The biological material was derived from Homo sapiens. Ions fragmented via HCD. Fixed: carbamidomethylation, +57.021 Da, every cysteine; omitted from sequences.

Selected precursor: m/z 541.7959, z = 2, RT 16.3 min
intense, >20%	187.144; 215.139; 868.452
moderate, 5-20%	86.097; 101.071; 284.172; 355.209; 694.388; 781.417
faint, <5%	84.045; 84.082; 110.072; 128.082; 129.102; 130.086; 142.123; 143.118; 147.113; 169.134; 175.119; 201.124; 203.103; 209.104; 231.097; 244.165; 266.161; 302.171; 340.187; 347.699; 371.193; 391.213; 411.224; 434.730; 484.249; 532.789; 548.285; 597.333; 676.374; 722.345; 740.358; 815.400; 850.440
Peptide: TISSPLEAHK
Reliability: 99%
Alternative assignments: none found
Modifications: none | Molecular formula: C47H79N13O16 | Monoisotopic mass: 1081.5768 Da | Precursor error: +0.4 ppm | From protein: Splicing factor 3B subunit 3 (SF3B3, Q15393) | Residues: 153-162 | Organism: Homo sapiens | Observed mass: 1081.577 Da | Order not shown by the fragments: T1-I2
Peaks accounted for: 84.045 (E-H2O immonium), 84.082 (K-NH3 immonium), 86.097 (L/I immonium), 110.072 (H immonium), 129.102 (y1-H2O), 130.086 (y1-NH3), 147.113 (y1), 187.144 (a2), 201.124 (internal IS), 209.104 (internal AH), 215.139 (b2), 266.161 (y2-H2O), 284.172 (y2), 302.171 (b3), 340.187 (internal PLE), 347.699 (y6 2+), 355.209 (y3), 371.193 (b4-H2O), 391.213 (y7 2+), 411.224 (internal PLEA), 434.730 (y8 2+), 484.249 (y4), 532.789 (precursor-H2O 2+), 548.285 (internal PLEAH), 597.333 (y5), 676.374 (y6-H2O), 694.388 (y6), 781.417 (y7), 850.440 (y8-H2O), 868.452 (y8)